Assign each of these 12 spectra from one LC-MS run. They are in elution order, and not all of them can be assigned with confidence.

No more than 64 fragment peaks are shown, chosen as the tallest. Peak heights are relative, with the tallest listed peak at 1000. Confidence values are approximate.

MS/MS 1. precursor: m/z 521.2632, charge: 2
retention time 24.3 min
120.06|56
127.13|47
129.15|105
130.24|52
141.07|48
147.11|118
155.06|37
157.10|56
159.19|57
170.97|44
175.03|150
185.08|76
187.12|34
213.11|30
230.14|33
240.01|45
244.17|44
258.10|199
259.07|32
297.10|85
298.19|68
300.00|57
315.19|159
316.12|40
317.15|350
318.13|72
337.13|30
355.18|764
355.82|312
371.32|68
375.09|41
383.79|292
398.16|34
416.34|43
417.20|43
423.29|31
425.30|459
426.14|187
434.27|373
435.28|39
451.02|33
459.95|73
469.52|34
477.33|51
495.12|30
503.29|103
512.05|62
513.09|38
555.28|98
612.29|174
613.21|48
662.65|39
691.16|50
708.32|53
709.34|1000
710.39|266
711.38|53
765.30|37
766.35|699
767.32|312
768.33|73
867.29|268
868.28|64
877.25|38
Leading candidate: SSTGPGEQLR[+10.0083]
Confidence in the match: near certain, 99%
Monoisotopic mass: 1040.5126 Da
Cleavages seen: 7 of 9
Precursor neutral mass: 1040.512 Da
Stretches of unproven order: E7-Q8
Peaks accounted for: 185.08 -> y1, 298.19 -> y2, 555.28 -> y4, 612.29 -> y5, 709.34 -> y6, 355.18 -> y6^2+, 766.35 -> y7, 383.79 -> y7^2+, 867.29 -> y8, 434.27 -> y8^2+, 175.03 -> b2, 425.30 -> y8-18^2+, 157.10 -> b2-18, 258.10 -> b3-18, 315.19 -> b4-18, 147.11 -> a2, 613.21 -> y5 13C, 710.39 -> y6 13C, 767.32 -> y7 13C, 868.28 -> y8 13C

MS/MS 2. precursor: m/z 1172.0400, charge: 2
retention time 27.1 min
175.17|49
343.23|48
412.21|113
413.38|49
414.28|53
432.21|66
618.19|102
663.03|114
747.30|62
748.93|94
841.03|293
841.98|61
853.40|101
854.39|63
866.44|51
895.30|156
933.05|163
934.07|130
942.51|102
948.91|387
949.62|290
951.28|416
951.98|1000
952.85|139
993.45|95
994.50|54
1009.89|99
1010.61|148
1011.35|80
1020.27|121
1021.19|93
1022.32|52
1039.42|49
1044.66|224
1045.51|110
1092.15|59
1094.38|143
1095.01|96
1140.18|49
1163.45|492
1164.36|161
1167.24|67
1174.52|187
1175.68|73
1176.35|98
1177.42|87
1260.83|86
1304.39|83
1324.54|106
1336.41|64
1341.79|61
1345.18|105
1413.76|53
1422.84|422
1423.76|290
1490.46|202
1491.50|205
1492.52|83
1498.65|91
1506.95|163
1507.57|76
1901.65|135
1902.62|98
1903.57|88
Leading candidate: GVVGEP[+15.9949]GP[+15.9949]KGEQGVSGEEGEAGER
Confidence in the match: likely, 75%
Precursor neutral mass: 2342.065 Da
Peaks accounted for: 175.17 -> y1, 432.21 -> y4, 618.19 -> y6, 747.30 -> y7, 933.05 -> y9, 1020.27 -> y10, 1176.35 -> y12, 1304.39 -> y13, 1490.46 -> y15, 866.44 -> y17^2+, 895.30 -> y18^2+, 1901.65 -> y19, 951.28 -> y19^2+, 1044.66 -> y21^2+, 1094.38 -> y22^2+, 853.40 -> b9, 1039.42 -> b11, 1167.24 -> b12, 942.51 -> y19-18^2+, 1011.35 -> a11, 854.39 -> b9 13C, 1021.19 -> y10 13C, 1177.42 -> y12 13C, 1491.50 -> y15 13C, 1902.62 -> y19 13C

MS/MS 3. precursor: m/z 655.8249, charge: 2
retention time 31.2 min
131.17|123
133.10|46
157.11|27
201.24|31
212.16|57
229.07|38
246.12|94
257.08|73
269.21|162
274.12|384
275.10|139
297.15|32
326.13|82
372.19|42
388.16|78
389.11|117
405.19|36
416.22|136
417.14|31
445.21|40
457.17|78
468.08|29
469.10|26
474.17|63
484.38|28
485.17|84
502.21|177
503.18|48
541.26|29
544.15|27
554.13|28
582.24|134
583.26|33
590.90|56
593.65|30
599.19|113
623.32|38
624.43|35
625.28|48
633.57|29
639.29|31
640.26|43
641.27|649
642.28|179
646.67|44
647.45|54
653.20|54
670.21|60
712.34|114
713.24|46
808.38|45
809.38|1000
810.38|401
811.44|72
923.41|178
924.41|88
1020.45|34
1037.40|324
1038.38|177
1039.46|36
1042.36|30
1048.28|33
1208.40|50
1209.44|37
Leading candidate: LC[+57.0215]NNPAPQFGGK[+8.0142]
Confidence in the match: near certain, 99%
Monoisotopic mass: 1309.6329 Da
Cleavages seen: 9 of 11
Precursor neutral mass: 1309.635 Da
Stretches of unproven order: L1-C2, G11-K12
Peaks accounted for: 212.16 -> y2, 269.21 -> y3, 416.22 -> y4, 544.15 -> y5, 641.27 -> y6, 712.34 -> y7, 809.38 -> y8, 405.19 -> y8^2+, 923.41 -> y9, 1037.40 -> y10, 274.12 -> b2, 388.16 -> b3, 502.21 -> b4, 599.19 -> b5, 670.21 -> b6, 1042.36 -> b9, 623.32 -> y6-18, 1020.45 -> y10-17, 257.08 -> b2-17, 485.17 -> b4-17, 582.24 -> b5-17, 653.20 -> b6-17, 246.12 -> a2, 474.17 -> a4, 417.14 -> y4 13C, 503.18 -> b4 13C, 583.26 -> b5-17 13C, 642.28 -> y6 13C, 713.24 -> y7 13C, 810.38 -> y8 13C, 924.41 -> y9 13C, 1038.38 -> y10 13C

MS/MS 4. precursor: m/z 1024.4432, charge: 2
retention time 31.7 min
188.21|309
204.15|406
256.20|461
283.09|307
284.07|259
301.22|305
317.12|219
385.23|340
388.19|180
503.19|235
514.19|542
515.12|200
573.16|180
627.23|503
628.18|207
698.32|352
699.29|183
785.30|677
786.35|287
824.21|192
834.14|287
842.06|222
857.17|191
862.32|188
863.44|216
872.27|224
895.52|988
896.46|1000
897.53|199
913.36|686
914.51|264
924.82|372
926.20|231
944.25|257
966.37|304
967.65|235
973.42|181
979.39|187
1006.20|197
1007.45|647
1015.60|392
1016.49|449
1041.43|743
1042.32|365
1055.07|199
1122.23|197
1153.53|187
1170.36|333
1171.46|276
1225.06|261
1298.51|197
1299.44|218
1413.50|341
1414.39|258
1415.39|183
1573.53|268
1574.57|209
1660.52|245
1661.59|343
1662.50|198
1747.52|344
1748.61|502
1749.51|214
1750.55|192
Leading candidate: NSVSSC[+57.0215]DQEQQSALEEAR[+10.0083]
Confidence in the match: near certain, 99%
Monoisotopic mass: 2046.8788 Da
Cleavages seen: 15 of 17
Precursor neutral mass: 2046.872 Da
Stretches of unproven order: S2-V3, A17-R18
Peaks accounted for: 256.20 -> y2, 385.23 -> y3, 514.19 -> y4, 627.23 -> y5, 698.32 -> y6, 785.30 -> y7, 913.36 -> y8, 1041.43 -> y9, 1170.36 -> y10, 1298.51 -> y11, 1413.50 -> y12, 1573.53 -> y13, 1660.52 -> y14, 1747.52 -> y15, 967.65 -> y17^2+, 301.22 -> b3, 388.19 -> b4, 1007.45 -> b9, 1153.53 -> y10-17, 283.09 -> b3-18, 979.39 -> a9, 1015.60 -> prec-18^2+, 515.12 -> y4 13C, 628.18 -> y5 13C, 699.29 -> y6 13C, 786.35 -> y7 13C, 914.51 -> y8 13C, 1042.32 -> y9 13C, 1171.46 -> y10 13C, 1414.39 -> y12 13C, 1574.57 -> y13 13C

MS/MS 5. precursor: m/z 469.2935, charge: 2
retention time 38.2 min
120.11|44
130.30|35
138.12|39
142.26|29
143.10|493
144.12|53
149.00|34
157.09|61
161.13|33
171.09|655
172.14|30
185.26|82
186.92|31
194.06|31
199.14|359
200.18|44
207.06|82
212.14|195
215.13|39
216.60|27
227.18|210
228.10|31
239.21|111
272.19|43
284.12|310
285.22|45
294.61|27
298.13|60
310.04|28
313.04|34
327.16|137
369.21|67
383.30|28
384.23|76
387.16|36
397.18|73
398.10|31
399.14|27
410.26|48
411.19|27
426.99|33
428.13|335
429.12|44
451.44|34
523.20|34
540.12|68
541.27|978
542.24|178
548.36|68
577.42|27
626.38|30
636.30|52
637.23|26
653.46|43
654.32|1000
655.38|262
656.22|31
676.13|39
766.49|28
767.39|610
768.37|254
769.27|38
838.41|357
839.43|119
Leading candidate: VAIIITDGK[+8.0142]
Confidence in the match: near certain, 99%
Monoisotopic mass: 936.5735 Da
Cleavages seen: 7 of 8
Precursor neutral mass: 936.572 Da
Stretches of unproven order: G8-K9
Peaks accounted for: 212.14 -> y2, 327.16 -> y3, 428.13 -> y4, 541.27 -> y5, 654.32 -> y6, 767.39 -> y7, 838.41 -> y8, 171.09 -> b2, 284.12 -> b3, 397.18 -> b4, 138.12 -> y1-17, 194.06 -> y2-18, 310.04 -> y3-17, 523.20 -> y5-18, 636.30 -> y6-18, 143.10 -> a2, 369.21 -> a4, 429.12 -> y4 13C, 542.24 -> y5 13C, 655.38 -> y6 13C, 768.37 -> y7 13C, 839.43 -> y8 13C

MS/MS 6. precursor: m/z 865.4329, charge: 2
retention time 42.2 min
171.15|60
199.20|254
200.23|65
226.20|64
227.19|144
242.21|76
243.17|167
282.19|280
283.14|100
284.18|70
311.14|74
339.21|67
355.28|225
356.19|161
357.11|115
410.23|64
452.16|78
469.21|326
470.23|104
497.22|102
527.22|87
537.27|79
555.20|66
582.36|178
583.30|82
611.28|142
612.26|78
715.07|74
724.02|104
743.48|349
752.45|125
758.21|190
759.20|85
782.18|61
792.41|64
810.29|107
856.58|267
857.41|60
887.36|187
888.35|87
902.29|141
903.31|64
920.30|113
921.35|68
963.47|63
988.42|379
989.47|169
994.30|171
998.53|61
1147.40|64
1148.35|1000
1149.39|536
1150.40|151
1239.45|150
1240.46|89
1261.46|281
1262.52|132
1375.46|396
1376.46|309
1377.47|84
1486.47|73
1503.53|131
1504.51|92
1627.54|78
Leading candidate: IIQNIC[+57.0215]TEFNSQPR[+10.0083]
Confidence in the match: near certain, 99%
Monoisotopic mass: 1728.8493 Da
Cleavages seen: 11 of 13
Precursor neutral mass: 1728.851 Da
Stretches of unproven order: P13-R14
Peaks accounted for: 282.19 -> y2, 410.23 -> y3, 497.22 -> y4, 611.28 -> y5, 758.21 -> y6, 887.36 -> y7, 988.42 -> y8, 1148.35 -> y9, 1261.46 -> y10, 1375.46 -> y11, 1503.53 -> y12, 752.45 -> y12^2+, 227.19 -> b2, 355.28 -> b3, 469.21 -> b4, 582.36 -> b5, 1486.47 -> y12-17, 743.48 -> y12-18^2+, 452.16 -> b4-17, 199.20 -> a2, 856.58 -> prec-18^2+, 470.23 -> b4 13C, 583.30 -> b5 13C, 759.20 -> y6 13C, 888.35 -> y7 13C, 989.47 -> y8 13C, 1149.39 -> y9 13C, 1262.52 -> y10 13C, 1376.46 -> y11 13C, 1504.51 -> y12 13C

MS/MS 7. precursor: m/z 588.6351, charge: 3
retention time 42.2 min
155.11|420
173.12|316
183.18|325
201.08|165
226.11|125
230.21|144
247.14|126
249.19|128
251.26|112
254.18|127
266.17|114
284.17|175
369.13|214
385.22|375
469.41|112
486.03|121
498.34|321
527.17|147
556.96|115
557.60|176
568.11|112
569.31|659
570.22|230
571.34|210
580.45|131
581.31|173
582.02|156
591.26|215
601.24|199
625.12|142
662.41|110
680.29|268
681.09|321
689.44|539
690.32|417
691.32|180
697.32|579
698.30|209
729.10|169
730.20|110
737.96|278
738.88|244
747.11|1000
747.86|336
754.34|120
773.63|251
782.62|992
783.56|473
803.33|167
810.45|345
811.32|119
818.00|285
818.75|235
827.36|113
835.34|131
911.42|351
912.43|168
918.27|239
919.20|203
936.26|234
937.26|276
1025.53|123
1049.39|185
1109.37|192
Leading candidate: EAADSEHLTLQALTEK[+8.0142]
Confidence in the match: near certain, 99%
Monoisotopic mass: 1762.8829 Da
Cleavages seen: 13 of 15
Precursor neutral mass: 1762.883 Da
Stretches of unproven order: S5-E6, H7-L8
Peaks accounted for: 155.11 -> y1, 284.17 -> y2, 385.22 -> y3, 498.34 -> y4, 569.31 -> y5, 697.32 -> y6, 810.45 -> y7, 911.42 -> y8, 581.31 -> y10^2+, 689.44 -> y12^2+, 747.11 -> y13^2+, 782.62 -> y14^2+, 818.00 -> y15^2+, 201.08 -> b2, 266.17 -> y2-18, 737.96 -> y13-18^2+, 254.18 -> b3-18, 369.13 -> b4-18, 835.34 -> b8-18, 173.12 -> a2, 570.22 -> y5 13C, 698.30 -> y6 13C, 811.32 -> y7 13C, 912.43 -> y8 13C

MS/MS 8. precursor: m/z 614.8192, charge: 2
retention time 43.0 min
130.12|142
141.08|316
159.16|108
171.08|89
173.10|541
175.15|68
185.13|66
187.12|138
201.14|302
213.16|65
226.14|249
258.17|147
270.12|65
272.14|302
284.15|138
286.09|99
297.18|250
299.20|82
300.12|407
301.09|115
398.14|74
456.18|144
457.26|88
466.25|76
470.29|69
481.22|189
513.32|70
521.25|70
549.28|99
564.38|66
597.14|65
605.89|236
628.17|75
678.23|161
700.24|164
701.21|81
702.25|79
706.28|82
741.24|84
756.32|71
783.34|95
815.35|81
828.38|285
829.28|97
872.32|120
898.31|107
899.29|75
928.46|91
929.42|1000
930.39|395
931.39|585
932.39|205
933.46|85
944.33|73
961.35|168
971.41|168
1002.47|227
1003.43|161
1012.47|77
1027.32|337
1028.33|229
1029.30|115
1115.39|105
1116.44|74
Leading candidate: IWTSIDDVGSK[+8.0142]
Confidence in the match: near certain, 99%
Monoisotopic mass: 1227.6227 Da
Cleavages seen: 8 of 10
Precursor neutral mass: 1227.624 Da
Stretches of unproven order: G9-K11
Peaks accounted for: 299.20 -> y3, 398.14 -> y4, 513.32 -> y5, 628.17 -> y6, 741.24 -> y7, 828.38 -> y8, 929.42 -> y9, 1115.39 -> y10, 300.12 -> b2, 470.29 -> b4-18, 272.14 -> a2, 605.89 -> prec-18^2+, 159.16 -> imm W, 829.28 -> y8 13C, 1116.44 -> y10 13C

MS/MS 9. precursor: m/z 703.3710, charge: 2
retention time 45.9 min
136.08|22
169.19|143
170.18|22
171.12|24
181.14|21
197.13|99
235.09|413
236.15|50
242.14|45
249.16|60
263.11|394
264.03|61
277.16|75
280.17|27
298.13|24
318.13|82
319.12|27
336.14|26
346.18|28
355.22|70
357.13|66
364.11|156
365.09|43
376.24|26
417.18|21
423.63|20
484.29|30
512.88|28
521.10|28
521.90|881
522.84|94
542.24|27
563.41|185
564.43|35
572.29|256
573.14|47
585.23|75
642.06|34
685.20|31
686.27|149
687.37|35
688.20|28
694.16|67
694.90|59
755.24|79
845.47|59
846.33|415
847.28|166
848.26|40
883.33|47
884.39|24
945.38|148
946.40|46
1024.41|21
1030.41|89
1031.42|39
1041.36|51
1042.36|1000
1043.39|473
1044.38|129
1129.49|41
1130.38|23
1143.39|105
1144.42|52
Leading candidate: not identified
Precursor neutral mass: 1404.727 Da

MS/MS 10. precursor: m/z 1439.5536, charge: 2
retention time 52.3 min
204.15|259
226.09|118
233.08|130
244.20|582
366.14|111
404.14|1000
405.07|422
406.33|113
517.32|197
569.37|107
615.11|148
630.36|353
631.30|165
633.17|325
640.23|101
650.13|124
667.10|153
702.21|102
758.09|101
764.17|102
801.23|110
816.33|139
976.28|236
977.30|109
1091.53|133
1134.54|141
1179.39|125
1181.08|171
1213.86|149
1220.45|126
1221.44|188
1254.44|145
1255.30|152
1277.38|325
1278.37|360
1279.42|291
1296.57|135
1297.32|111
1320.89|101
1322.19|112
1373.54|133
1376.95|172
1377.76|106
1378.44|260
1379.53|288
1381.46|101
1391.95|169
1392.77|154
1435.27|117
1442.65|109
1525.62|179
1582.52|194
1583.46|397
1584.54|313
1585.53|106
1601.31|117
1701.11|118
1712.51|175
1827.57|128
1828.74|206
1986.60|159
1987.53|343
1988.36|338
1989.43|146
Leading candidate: C[+57.0215]VEN[+0.9840]EC[+57.0215]VC[+57.0215]DEGFTGEDC[+57.0215]GELIC[+57.0215]PK
Confidence in the match: very likely, 90%
Monoisotopic mass: 2877.0908 Da
Cleavages seen: 14 of 23
Precursor neutral mass: 2877.093 Da
Stretches of unproven order: C1-E5, C6-V7, C8-E10, G18-E19, P23-K24
Peaks accounted for: 244.20 -> y2, 404.14 -> y3, 517.32 -> y4, 630.36 -> y5, 816.33 -> y7, 976.28 -> y8, 1091.53 -> y9, 1220.45 -> y10, 1277.38 -> y11, 1378.44 -> y12, 1525.62 -> y13, 1582.52 -> y14, 1986.60 -> y17, 633.17 -> b5, 1296.57 -> b10, 1601.31 -> b13, 226.09 -> y2-18, 615.11 -> b5-18, 1278.37 -> b10-18, 1583.46 -> b13-18, 631.30 -> y5 13C, 977.30 -> y8 13C, 1584.54 -> b13-18 13C

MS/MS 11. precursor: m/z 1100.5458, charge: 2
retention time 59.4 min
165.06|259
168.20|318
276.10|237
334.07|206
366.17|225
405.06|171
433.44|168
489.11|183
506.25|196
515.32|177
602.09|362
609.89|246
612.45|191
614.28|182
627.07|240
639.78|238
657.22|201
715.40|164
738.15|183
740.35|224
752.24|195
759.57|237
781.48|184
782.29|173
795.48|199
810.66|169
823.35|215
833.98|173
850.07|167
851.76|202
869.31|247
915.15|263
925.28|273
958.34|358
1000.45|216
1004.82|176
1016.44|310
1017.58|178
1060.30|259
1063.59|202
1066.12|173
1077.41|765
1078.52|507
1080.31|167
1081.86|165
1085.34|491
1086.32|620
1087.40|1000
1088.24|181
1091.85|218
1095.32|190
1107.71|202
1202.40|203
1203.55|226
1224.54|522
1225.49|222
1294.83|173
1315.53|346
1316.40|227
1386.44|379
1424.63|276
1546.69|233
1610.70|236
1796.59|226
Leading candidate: MSDVSAGGATVFPEVGASVWPK[+8.0142]
Confidence in the match: toss-up, 60%
Precursor neutral mass: 2199.077 Da
Peaks accounted for: 752.24 -> y7, 1077.41 -> y10, 1224.54 -> y11, 1424.63 -> y13, 334.07 -> b3, 958.34 -> b11-18, 1202.40 -> b13-18, 405.06 -> a4, 1078.52 -> y10 13C, 1225.49 -> y11 13C

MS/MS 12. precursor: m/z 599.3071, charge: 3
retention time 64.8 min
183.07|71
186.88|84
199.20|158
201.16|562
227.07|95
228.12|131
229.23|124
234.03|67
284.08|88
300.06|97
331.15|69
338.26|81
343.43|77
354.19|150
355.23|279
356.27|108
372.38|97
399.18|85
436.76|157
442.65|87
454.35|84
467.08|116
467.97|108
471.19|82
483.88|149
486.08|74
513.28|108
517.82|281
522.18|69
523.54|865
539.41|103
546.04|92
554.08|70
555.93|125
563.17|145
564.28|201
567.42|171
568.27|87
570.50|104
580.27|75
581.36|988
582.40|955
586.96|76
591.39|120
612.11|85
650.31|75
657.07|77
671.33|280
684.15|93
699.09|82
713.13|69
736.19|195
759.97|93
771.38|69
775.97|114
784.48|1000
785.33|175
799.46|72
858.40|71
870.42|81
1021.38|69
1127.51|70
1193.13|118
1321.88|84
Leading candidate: DLPETLNELHLDHNK[+8.0142]
Confidence in the match: near certain, 99%
Monoisotopic mass: 1794.8992 Da
Cleavages seen: 7 of 14
Precursor neutral mass: 1794.899 Da
Stretches of unproven order: D1-L2, T5-L6, N7-E8, L11-K15
Peaks accounted for: 771.38 -> y6, 442.65 -> y7^2+, 1127.51 -> y9, 564.28 -> y9^2+, 671.33 -> y11^2+, 736.19 -> y12^2+, 784.48 -> y13^2+, 523.54 -> y13^3+, 513.28 -> b9^2+, 581.36 -> b10^2+, 201.16 -> a2

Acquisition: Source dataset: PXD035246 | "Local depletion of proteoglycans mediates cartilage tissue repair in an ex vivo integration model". organism=Sus scrofa domesticus. Conditions of this sample: material: articular cartilage explant; medium: SILAC DMEM with 10% dialyzed FBS, heavy arginine and lysine. The digestion used trypsin. Measured on Orbitrap Fusion Lumos (HCD). Fragments were measured at unit resolution, so match them within 0.5 m/z.